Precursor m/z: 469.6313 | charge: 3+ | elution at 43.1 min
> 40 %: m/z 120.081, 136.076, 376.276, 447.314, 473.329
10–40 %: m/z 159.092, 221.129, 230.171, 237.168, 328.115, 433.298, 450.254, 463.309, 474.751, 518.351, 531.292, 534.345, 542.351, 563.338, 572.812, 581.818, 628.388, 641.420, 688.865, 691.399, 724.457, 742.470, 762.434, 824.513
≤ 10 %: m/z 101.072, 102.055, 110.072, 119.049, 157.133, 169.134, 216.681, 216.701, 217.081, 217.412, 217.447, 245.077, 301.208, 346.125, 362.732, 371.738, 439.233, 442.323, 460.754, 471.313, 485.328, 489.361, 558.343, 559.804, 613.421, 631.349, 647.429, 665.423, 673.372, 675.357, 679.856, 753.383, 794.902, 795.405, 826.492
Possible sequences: {"[TMT6plex]-ALAGVTFAAK[TMT6plex]": 0.99}
Mods: a TMT 6/10/11-plex tag on the N-terminus and a TMT 6/10/11-plex tag on K10 | Elemental formula: C60[13C]8H113N13[15N]2O16 | Calculated mass: 1405.8699 Da | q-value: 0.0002 | Protein: BAR/IMD domain-containing adapter protein 2 (Baiap2, Q6GMN2)
Assignments: 376.276 (y1); 120.081 (imm F); 447.314 (y2); 518.351 (y3); 230.171 (tag ion); 542.351 (b4); 724.457 (b6-18); 641.420 (b5); 742.470 (b6); 665.423 (y4); 485.328 (b3); 301.208 (b1); 613.421 (a5)

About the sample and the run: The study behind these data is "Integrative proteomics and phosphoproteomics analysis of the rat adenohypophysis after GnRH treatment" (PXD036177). Origin (species): Rattus norvegicus. Conditions of this sample: material: adenohypophysis; multiplexed conditions: negative control and GnRH (gonadorelin) treated. Protein cleavage by trypsin. Fragmentation: HCD; instrument: Q Exactive HF.